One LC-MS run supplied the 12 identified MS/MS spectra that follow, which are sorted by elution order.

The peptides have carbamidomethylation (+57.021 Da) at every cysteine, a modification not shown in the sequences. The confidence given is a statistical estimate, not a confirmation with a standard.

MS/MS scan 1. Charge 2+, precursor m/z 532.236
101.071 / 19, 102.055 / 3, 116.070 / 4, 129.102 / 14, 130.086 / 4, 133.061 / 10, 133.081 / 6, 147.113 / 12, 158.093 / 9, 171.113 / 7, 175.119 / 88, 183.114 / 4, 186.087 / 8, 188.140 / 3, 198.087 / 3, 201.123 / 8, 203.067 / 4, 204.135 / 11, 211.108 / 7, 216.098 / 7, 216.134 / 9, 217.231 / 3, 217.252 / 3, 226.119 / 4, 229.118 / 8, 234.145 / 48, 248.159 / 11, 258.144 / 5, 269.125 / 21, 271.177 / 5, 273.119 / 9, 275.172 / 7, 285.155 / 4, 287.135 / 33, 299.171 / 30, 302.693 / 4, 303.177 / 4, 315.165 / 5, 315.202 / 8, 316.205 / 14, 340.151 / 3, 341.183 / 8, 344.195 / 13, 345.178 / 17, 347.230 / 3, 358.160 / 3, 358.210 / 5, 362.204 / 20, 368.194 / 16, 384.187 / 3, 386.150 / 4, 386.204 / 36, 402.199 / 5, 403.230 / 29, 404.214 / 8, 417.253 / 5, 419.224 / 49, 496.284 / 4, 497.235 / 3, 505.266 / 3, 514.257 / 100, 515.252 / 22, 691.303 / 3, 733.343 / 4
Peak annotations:
| m/z | ion |
|---|---|
| 147.113 | y1 +K |
| 204.135 | y2 +G |
| 404.214 | y4 +AE |
| 505.266 | y5 +T |
| 733.343 | y7 +NN |
| 203.067 | b2 +SD |
| 129.102 | y1-18 |
| 130.086 | y1-17 |
| 315.165 | y3-18 |
| 386.204 | y4-18 |
| 101.071 | immonium Q |
| 102.055 | immonium E |
Call: SDQNNTAEGK (confidence 0.90)
Molecular formula: C40H66N14O20
Theoretical neutral mass: 1062.4578 Da
Source protein: THUMP domain-containing protein 1 (THUMPD1, Q9NXG2)
Location: 295-304
Species: Homo sapiens
Observed mass: 1062.457 Da
Order not fixed by the main ion series: S1-D2, A7-E8

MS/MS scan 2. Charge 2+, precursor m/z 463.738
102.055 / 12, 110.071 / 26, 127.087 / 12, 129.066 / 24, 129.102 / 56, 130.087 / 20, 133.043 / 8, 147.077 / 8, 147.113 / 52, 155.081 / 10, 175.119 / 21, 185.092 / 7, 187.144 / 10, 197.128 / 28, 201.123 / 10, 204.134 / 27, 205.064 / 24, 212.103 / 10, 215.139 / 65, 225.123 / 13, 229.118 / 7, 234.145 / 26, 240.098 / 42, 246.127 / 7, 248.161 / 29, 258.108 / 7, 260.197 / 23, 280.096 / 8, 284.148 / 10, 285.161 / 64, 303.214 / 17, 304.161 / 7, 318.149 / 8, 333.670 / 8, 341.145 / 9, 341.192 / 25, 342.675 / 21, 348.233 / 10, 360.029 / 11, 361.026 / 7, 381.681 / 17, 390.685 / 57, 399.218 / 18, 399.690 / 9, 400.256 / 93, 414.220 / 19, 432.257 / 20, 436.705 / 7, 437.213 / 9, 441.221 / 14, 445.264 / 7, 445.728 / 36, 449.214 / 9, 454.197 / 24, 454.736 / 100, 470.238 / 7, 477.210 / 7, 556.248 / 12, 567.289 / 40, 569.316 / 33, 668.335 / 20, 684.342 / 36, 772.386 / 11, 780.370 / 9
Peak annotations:
| m/z | ion |
|---|---|
| 147.113 | y1 +K |
| 303.214 | y2 +R |
| 432.257 | y3 +E |
| 569.316 | y4 +H |
| 285.161 | y4^2 |
| 684.342 | y5 +D |
| 342.675 | y5^2 |
| 399.218 | y6^2 +L |
| 780.370 | b6 |
| 390.685 | b6^2 |
| 129.102 | y1-18 |
| 130.087 | y1-17 |
| 333.670 | y5-18^2 |
| 225.123 | b2-18 |
| 477.210 | b4-18 |
| 381.681 | b6-18^2 |
| 102.055 | a1 |
| 215.139 | a2 |
| 454.736 | parent-18^2 |
| 201.123 | int LD-28 |
| 229.118 | int LD |
| 110.071 | immonium H |
Call: ELDHERK (confidence 0.99)
Molecular formula: C38H63N13O14
Theoretical neutral mass: 925.4617 Da
Source protein: Isoform 5 of Tropomyosin alpha-1 chain (TPM1, P09493-5)
Location: 34-40
Species: Homo sapiens
Observed mass: 925.461 Da
Order not fixed by the main ion series: none

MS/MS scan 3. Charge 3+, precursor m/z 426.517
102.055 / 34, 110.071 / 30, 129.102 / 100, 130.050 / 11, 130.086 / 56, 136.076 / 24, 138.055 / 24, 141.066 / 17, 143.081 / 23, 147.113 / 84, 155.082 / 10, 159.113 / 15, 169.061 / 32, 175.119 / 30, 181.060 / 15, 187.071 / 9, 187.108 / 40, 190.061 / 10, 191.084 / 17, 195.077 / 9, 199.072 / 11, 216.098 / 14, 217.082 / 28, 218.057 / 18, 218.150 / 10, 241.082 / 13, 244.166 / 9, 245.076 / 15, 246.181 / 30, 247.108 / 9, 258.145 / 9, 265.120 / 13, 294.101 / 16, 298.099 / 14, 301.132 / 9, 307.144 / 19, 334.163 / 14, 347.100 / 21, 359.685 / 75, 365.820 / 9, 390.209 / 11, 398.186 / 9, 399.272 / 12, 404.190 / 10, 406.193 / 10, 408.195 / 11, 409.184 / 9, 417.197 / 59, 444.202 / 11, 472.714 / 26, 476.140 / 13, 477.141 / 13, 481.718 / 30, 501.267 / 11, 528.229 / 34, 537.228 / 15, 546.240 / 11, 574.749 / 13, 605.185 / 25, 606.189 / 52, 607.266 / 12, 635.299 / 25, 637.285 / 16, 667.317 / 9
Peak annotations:
| m/z | ion |
|---|---|
| 175.119 | y1 +R |
| 390.209 | y3 +QS |
| 359.685 | y6^2 +GRD |
| 417.197 | y7^2 +D |
| 481.718 | y8^2 +E |
| 546.240 | y9^2 +E |
| 574.749 | y10^2 +G |
| 187.071 | b2 +EG |
| 408.195 | y7-18^2 |
| 472.714 | y8-18^2 |
| 169.061 | b2-18 |
| 102.055 | a1 |
Call: EGEEDGRDQSR (confidence 0.99)
Molecular formula: C47H76N18O24
Theoretical neutral mass: 1276.5280 Da
Source protein: Metastasis-associated protein MTA1 (MTA1, Q13330)
Location: 183-193
Species: Homo sapiens
Observed mass: 1276.529 Da
Order not fixed by the main ion series: G6-D8, Q9-S10

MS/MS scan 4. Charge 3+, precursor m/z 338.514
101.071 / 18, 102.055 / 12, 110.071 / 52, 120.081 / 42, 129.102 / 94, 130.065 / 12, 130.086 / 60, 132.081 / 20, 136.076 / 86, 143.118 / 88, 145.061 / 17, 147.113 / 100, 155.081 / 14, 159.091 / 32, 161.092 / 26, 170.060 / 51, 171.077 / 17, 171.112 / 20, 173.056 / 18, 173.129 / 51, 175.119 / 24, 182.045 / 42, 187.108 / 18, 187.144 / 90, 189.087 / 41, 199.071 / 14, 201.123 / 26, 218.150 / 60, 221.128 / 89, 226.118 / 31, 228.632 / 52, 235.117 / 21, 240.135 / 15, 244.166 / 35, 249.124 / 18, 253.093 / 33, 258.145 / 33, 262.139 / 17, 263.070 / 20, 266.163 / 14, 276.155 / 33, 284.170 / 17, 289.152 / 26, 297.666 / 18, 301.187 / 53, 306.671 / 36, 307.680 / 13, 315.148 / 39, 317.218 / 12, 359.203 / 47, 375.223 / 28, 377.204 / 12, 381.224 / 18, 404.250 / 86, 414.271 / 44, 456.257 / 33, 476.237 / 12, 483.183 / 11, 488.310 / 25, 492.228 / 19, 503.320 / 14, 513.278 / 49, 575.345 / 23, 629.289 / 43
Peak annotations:
| m/z | ion |
|---|---|
| 147.113 | y1 +K |
| 276.155 | y2 +E |
| 377.204 | y3 +T |
| 492.228 | y4 +D |
| 629.289 | y5 +H |
| 315.148 | y5^2 |
| 171.112 | b2 +AV |
| 129.102 | y1-18 |
| 130.086 | y1-17 |
| 258.145 | y2-18 |
| 143.118 | a2 |
| 244.166 | a3 |
| 483.183 | int HDTE |
| 102.055 | immonium E |
| 110.071 | immonium H |
Call: AVTIHDTEK (confidence 0.99)
Molecular formula: C43H72N12O16
Theoretical neutral mass: 1012.5189 Da
Source protein: Ubiquitin-like modifier-activating enzyme 6 (UBA6, A0AVT1)
Location: 87-95
Species: Homo sapiens
Observed mass: 1012.520 Da
Order not fixed by the main ion series: A1-V2, T3-I4

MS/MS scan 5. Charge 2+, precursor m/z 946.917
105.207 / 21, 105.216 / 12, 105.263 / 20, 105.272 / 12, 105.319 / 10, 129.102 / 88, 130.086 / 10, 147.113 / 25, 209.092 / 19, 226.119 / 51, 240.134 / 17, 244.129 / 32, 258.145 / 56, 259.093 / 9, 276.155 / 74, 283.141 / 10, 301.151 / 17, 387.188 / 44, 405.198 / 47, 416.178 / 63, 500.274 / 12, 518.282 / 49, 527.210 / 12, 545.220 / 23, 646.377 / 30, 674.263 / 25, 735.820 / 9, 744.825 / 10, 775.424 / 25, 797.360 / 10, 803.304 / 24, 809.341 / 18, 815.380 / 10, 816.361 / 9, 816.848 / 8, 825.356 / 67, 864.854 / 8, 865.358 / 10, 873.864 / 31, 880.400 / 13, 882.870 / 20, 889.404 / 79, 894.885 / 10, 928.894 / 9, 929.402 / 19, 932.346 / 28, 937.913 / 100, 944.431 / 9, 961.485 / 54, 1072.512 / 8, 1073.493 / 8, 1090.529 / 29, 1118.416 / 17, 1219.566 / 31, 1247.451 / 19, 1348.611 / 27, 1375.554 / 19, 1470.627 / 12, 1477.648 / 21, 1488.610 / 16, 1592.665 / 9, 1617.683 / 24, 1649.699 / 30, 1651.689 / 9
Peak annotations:
| m/z | ion |
|---|---|
| 147.113 | y1 +K |
| 276.155 | y2 +E |
| 405.198 | y3 +E |
| 518.282 | y4 +L |
| 646.377 | y5 +K |
| 775.424 | y6 +E |
| 961.485 | y8 +GE |
| 1090.529 | y9 +E |
| 1219.566 | y10 +E |
| 1348.611 | y11 +E |
| 1477.648 | y12 +E |
| 1649.699 | y14 +GD |
| 825.356 | y14^2 |
| 889.404 | y15^2 +K |
| 244.129 | b2 +DK |
| 301.151 | b3 +G |
| 416.178 | b4 +D |
| 545.220 | b5 +E |
| 674.263 | b6 +E |
| 803.304 | b7 +E |
| 932.346 | b8 +E |
| 1118.416 | b10 +GE |
| 1247.451 | b11 +E |
| 1375.554 | b12 +K |
| 744.825 | b13^2 +L |
| 1617.683 | b14 +E |
| 809.341 | b14^2 |
| 873.864 | b15^2 +E |
| 129.102 | y1-18 |
| 130.086 | y1-17 |
| 258.145 | y2-18 |
| 387.188 | y3-18 |
| 500.274 | y4-18 |
| 1072.512 | y9-18 |
| 1073.493 | y9-17 |
| 816.848 | y14-17^2 |
| 880.400 | y15-18^2 |
| 226.119 | b2-18 |
| 283.141 | b3-18 |
| 527.210 | b5-18 |
| 1470.627 | b13-18 |
| 735.820 | b13-18^2 |
| 864.854 | b15-18^2 |
| 865.358 | b15-17^2 |
| 937.913 | parent-18^2 |
| 259.093 | int EE |
Call: DKGDEEEEGEEKLEEK (confidence 0.99)
Molecular formula: C76H121N19O37
Theoretical neutral mass: 1891.8171 Da
Source protein: Calnexin (CANX, P27824)
Location: 536-551
Species: Homo sapiens
Observed mass: 1891.819 Da
Order not fixed by the main ion series: G9-E10

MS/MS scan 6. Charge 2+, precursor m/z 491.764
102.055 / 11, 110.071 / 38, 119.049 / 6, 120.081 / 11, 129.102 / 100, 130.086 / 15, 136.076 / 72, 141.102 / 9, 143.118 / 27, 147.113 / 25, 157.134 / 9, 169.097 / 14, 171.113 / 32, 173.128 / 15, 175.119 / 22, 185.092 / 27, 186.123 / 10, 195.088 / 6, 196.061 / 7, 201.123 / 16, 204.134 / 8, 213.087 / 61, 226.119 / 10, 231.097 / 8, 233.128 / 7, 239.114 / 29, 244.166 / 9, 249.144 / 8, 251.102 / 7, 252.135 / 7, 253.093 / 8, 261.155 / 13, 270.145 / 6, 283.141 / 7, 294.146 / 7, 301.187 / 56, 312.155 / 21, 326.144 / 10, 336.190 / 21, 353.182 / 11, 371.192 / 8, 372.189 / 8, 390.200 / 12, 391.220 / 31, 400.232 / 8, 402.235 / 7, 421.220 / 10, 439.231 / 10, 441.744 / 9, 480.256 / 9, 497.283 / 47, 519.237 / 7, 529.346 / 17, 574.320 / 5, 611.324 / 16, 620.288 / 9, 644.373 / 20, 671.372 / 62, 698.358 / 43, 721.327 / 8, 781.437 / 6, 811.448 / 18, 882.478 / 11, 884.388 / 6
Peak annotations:
| m/z | ion |
|---|---|
| 147.113 | y1 +K |
| 204.134 | y2 +G |
| 301.187 | y3 +P |
| 402.235 | y4 +T |
| 574.320 | y6 +AT |
| 671.372 | y7 +P |
| 336.190 | y7^2 |
| 213.087 | b2 +DP |
| 312.155 | b3 +V |
| 129.102 | y1-18 |
| 130.086 | y1-17 |
| 186.123 | y2-18 |
| 294.146 | b3-18 |
| 185.092 | a2 |
| 252.135 | int PAT-18 |
| 270.145 | int PAT |
| 371.192 | int PATT |
Call: DPVPATTPGK (confidence 0.99)
Molecular formula: C43H71N11O15
Theoretical neutral mass: 981.5131 Da
Source protein: Unconventional myosin-Vb (MYO5B, Q9ULV0)
Location: 597-606
Species: Homo sapiens
Observed mass: 981.513 Da
Order not fixed by the main ion series: D1-P2, A5-T6

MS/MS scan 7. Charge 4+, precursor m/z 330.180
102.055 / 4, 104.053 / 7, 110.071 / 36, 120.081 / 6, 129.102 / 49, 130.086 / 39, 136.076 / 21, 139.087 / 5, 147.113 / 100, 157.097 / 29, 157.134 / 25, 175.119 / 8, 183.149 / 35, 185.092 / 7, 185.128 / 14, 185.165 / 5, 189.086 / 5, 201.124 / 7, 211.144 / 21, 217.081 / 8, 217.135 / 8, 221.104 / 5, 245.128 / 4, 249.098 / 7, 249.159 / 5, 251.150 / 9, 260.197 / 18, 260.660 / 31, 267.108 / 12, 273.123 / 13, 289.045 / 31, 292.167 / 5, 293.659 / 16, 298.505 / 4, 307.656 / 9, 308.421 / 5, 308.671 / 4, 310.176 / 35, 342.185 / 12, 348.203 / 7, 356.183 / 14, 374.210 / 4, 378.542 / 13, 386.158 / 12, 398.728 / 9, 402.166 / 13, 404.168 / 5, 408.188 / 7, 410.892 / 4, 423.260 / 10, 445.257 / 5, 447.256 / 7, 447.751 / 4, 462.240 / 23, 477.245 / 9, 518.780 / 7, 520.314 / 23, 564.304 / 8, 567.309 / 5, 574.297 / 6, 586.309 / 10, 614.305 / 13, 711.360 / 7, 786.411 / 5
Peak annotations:
| m/z | ion |
|---|---|
| 147.113 | y1 +K |
| 310.176 | y2 +Y |
| 423.260 | y3 +L |
| 520.314 | y4 +P |
| 260.660 | y4^2 |
| 786.411 | y6 +EH |
| 462.240 | y7^2 +H |
| 518.780 | y8^2 +L |
| 567.309 | y9^2 +P |
| 378.542 | y9^3 |
| 410.892 | y10^3 +P |
| 308.421 | y10^4 |
| 185.092 | b2 +SP |
| 129.102 | y1-18 |
| 130.086 | y1-17 |
| 292.167 | y2-18 |
| 157.097 | a2 |
| 183.149 | int PL-28 |
| 211.144 | int PL |
| 249.098 | int HE-18 |
| 251.150 | int LH |
| 267.108 | int HE |
| 348.203 | int PLH |
| 374.210 | int PLY |
| 386.158 | int HEH-18 |
| 404.168 | int HEH |
| 445.257 | int PPLH |
| 477.245 | int PLHE |
| 574.297 | int PPLHE |
| 614.305 | int PLHEH |
| 711.360 | int PPLHEH |
| 102.055 | immonium E |
| 110.071 | immonium H |
| 136.076 | immonium Y |
| 308.671 | y10^4+i |
Call: SPPLHEHPLYK (confidence 0.99)
Molecular formula: C62H92N16O16
Theoretical neutral mass: 1316.6877 Da
Source protein: Large ribosomal subunit protein mL37 (MRPL37, Q9BZE1)
Location: 90-100
Species: Homo sapiens
Observed mass: 1316.691 Da
Order not fixed by the main ion series: E6-H7

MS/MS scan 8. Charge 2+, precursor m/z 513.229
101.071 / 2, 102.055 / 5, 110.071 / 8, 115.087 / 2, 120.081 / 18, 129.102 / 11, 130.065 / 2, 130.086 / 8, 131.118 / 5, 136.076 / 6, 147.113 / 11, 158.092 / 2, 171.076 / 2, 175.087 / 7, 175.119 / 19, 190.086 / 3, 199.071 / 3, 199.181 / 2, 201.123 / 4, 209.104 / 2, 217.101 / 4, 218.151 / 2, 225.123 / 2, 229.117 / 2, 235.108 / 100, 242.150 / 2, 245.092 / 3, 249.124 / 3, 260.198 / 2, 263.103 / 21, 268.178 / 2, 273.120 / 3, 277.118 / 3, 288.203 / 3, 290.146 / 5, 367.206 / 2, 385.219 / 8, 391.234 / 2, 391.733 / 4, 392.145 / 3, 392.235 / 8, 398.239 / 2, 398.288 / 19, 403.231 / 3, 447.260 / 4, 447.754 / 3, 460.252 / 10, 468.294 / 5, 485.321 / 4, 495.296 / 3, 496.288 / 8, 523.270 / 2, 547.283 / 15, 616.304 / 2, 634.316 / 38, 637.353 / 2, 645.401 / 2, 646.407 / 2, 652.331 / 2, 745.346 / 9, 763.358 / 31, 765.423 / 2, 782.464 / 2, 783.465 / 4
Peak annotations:
| m/z | ion |
|---|---|
| 175.119 | y1 +R |
| 290.146 | y2 +D |
| 403.231 | y3 +L |
| 460.252 | y4 +G |
| 547.283 | y5 +S |
| 634.316 | y6 +S |
| 763.358 | y7 +E |
| 263.103 | b2 +DF |
| 392.145 | b3 +E |
| 158.092 | y1-17 |
| 273.120 | y2-17 |
| 385.219 | y3-18 |
| 616.304 | y6-18 |
| 745.346 | y7-18 |
| 245.092 | b2-18 |
| 235.108 | a2 |
| 201.123 | int LD-28 |
| 229.117 | int LD |
| 249.124 | int FE-28 |
| 277.118 | int FE |
| 102.055 | immonium E |
| 120.081 | immonium F |
Call: DFESSGLDR (confidence 0.99)
Molecular formula: C42H64N12O18
Theoretical neutral mass: 1024.4462 Da
Source protein: Tubulin-specific chaperone C (TBCC, Q15814)
Location: 302-310
Species: Homo sapiens
Observed mass: 1024.443 Da
Order not fixed by the main ion series: D1-F2

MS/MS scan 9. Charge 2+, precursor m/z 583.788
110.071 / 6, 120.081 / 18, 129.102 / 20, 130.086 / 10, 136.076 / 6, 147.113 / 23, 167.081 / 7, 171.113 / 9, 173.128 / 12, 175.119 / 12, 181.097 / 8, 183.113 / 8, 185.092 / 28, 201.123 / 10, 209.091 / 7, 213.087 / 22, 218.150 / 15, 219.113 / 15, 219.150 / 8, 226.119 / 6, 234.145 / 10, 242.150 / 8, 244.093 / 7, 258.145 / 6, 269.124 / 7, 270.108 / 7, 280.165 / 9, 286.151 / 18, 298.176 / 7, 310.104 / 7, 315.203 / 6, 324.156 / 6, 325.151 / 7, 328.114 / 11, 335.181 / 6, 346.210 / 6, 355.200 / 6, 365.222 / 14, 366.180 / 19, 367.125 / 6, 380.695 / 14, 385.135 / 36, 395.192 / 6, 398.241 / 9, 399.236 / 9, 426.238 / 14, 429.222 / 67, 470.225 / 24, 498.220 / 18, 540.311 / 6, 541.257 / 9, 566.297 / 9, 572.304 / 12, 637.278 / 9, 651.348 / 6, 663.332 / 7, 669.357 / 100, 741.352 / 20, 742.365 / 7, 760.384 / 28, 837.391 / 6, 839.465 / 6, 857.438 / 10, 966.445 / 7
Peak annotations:
| m/z | ion |
|---|---|
| 147.113 | y1 +K |
| 234.145 | y2 +S |
| 663.332 | y7 |
| 760.384 | y8 +P |
| 380.695 | y8^2 |
| 857.438 | y9 +P |
| 429.222 | y9^2 |
| 209.091 | b2 +(pyro)-QP |
| 129.102 | y1-18 |
| 130.086 | y1-17 |
| 181.097 | a2 |
Call: (pyro)-QPTPPSEAAASK (confidence 0.99)
Molecular formula: C50H79N13O19
Theoretical neutral mass: 1165.5615 Da
Source protein: Kinectin (KTN1, Q86UP2)
Location: 151-162
Species: Homo sapiens
Observed mass: 1165.561 Da
Order not fixed by the main ion series: Q1-P2, S6-A10

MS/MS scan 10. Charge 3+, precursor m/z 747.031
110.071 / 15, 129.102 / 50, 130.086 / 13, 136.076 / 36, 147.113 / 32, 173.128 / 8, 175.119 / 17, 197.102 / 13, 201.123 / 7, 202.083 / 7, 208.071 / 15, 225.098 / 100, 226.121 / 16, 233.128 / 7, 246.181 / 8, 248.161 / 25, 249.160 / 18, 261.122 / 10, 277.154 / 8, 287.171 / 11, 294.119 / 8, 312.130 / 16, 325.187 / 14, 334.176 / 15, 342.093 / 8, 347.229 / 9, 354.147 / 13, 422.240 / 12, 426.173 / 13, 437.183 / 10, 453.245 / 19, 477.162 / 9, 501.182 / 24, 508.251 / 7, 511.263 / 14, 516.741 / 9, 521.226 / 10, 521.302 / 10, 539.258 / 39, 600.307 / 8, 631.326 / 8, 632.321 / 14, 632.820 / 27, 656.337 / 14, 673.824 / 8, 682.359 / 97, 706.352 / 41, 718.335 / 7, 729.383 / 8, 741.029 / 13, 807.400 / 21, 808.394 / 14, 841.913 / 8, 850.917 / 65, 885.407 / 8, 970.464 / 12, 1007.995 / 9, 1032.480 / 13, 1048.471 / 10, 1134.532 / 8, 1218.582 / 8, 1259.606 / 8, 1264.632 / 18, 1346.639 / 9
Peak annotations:
| m/z | ion |
|---|---|
| 147.113 | y1 +K |
| 248.161 | y2 +T |
| 347.229 | y3 +V |
| 808.394 | y7 |
| 1032.480 | y9 +SH |
| 516.741 | y9^2 |
| 1259.606 | y12 +GGI |
| 1346.639 | y13 +S |
| 673.824 | y13^2 |
| 850.917 | y17^2 |
| 1007.995 | y21^2 |
| 225.098 | b2 +SH |
| 312.130 | b3 +S |
| 426.173 | b5 +GG |
| 539.258 | b6 +I |
| 129.102 | y1-18 |
| 130.086 | y1-17 |
| 841.913 | y17-18^2 |
| 294.119 | b3-18 |
| 197.102 | a2 |
| 511.263 | a6 |
| 741.029 | parent-18^3 |
| 202.083 | int SGG |
| 325.187 | int GGIP |
| 110.071 | immonium H |
Call: SHSGGIPGSLSGGISHNSMEVTK (confidence 0.99)
Molecular formula: C92H151N29O34S
Theoretical neutral mass: 2238.0699 Da
Source protein: Rap1 GTPase-activating protein 2 (RAP1GAP2, Q684P5)
Location: 518-540
Species: Homo sapiens
Observed mass: 2238.071 Da
Order not fixed by the main ion series: S1-H2, P7-L10, G12-I14, S15-H16, N17-E20

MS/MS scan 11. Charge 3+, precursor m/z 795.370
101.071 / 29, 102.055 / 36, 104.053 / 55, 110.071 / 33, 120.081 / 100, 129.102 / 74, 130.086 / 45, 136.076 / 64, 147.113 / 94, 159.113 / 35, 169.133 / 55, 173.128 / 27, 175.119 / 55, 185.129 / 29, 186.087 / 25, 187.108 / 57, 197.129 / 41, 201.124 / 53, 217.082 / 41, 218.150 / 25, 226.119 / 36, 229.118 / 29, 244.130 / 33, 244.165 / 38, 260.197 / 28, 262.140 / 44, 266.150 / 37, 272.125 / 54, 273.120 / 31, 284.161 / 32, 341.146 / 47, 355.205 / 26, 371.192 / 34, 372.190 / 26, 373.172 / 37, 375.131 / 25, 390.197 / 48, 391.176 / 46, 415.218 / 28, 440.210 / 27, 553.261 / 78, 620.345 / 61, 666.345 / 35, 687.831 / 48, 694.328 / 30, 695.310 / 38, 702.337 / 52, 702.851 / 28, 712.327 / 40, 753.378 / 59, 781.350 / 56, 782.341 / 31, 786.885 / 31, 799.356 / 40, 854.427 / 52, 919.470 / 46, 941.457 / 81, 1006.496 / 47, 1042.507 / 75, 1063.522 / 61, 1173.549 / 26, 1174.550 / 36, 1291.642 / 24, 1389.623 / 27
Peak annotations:
| m/z | ion |
|---|---|
| 147.113 | y1 +K |
| 262.140 | y2 +D |
| 390.197 | y3 +Q |
| 553.261 | y4 +Y |
| 666.345 | y5 +L |
| 753.378 | y6 +S |
| 854.427 | y7 +T |
| 941.457 | y8 +S |
| 1042.507 | y9 +T |
| 1173.549 | y10 +M |
| 1389.623 | y12 +SE |
| 695.310 | y12^2 |
| 186.087 | b2 +QG |
| 273.120 | b3 +S |
| 712.327 | b7 |
| 799.356 | b8 +S |
| 129.102 | y1-18 |
| 130.086 | y1-17 |
| 244.130 | y2-18 |
| 372.190 | y3-18 |
| 373.172 | y3-17 |
| 781.350 | b8-18 |
| 101.071 | a1 |
| 159.113 | int VS-28 |
| 169.133 | int PV-28 |
| 173.128 | int SL-28 |
| 187.108 | int VS |
| 197.129 | int PV |
| 201.124 | int SL |
| 217.082 | int SE |
| 266.150 | int VSP-18 |
| 284.161 | int VSP |
| 341.146 | int PDQ |
| 371.192 | int SPVS |
| 102.055 | immonium E |
| 104.053 | immonium M |
| 136.076 | immonium Y |
| 1174.550 | y10+i |
Call: QGSPDQVSPVSEMTSTSLYQDK (confidence 0.99)
Molecular formula: C99H158N26O40S
Theoretical neutral mass: 2383.0849 Da
Source protein: Microtubule-associated protein 1B (MAP1B, P46821)
Location: 1436-1457
Species: Homo sapiens
Observed mass: 2383.088 Da
Order not fixed by the main ion series: Q1-G2, P4-V7, P9-V10, S11-E12

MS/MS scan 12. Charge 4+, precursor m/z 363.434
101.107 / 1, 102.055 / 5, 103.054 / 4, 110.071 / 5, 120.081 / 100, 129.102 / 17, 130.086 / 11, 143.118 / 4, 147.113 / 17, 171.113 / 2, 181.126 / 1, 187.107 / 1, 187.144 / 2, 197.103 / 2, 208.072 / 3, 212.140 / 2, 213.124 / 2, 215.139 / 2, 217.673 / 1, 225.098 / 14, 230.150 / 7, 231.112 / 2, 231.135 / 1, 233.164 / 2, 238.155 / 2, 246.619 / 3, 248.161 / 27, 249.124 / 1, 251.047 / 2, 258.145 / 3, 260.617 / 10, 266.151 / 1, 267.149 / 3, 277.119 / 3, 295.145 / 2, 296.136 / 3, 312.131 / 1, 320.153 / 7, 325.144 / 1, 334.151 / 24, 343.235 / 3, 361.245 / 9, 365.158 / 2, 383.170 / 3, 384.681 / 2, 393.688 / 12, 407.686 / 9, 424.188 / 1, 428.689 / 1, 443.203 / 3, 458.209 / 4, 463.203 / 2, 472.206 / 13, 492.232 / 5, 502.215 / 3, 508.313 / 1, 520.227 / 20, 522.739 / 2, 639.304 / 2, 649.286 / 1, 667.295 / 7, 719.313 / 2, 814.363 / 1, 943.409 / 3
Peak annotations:
| m/z | ion |
|---|---|
| 147.113 | y1 +K |
| 248.161 | y2 +T |
| 361.245 | y3 +L |
| 181.126 | y3^2 |
| 508.313 | y4 +F |
| 225.098 | b2 +SH |
| 312.131 | b3 +S |
| 383.170 | b4 +A |
| 520.227 | b5 +H |
| 260.617 | b5^2 |
| 667.295 | b6 +F |
| 334.151 | b6^2 |
| 814.363 | b7 +F |
| 407.686 | b7^2 |
| 943.409 | b8 +E |
| 472.206 | b8^2 |
| 129.102 | y1-18 |
| 130.086 | y1-17 |
| 230.150 | y2-18 |
| 231.135 | y2-17 |
| 343.235 | y3-18 |
| 365.158 | b4-18 |
| 502.215 | b5-18 |
| 649.286 | b6-18 |
| 325.144 | b6-18^2 |
| 463.203 | b8-18^2 |
| 197.103 | a2 |
| 492.232 | a5 |
| 639.304 | a6 |
| 187.144 | int LT-28 |
| 215.139 | int LT |
| 249.124 | int FE-28 |
| 267.149 | int FF-28 |
| 277.119 | int FE |
| 295.145 | int FF |
| 296.136 | int HSA |
| 424.188 | int FFE |
| 443.203 | int SAHF |
| 101.107 | immonium K |
| 102.055 | immonium E |
| 110.071 | immonium H |
| 120.081 | immonium F |
Call: SHSAHFFEFLTK (confidence 0.99)
Molecular formula: C69H95N17O18
Theoretical neutral mass: 1449.7041 Da
Observed mass: 1449.707 Da
Order not fixed by the main ion series: S1-H2

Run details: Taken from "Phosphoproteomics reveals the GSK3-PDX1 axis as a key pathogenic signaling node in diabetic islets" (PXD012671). Species listed for the study: Homo sapiens and Mus musculus. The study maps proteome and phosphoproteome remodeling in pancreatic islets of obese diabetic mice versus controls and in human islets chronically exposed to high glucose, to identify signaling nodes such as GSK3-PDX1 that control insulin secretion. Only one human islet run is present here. Recorded for this sample: material: pancreatic islets. The peptides come from proteins digested with trypsin. Spectra were acquired by HCD fragmentation; the instrument was Q Exactive.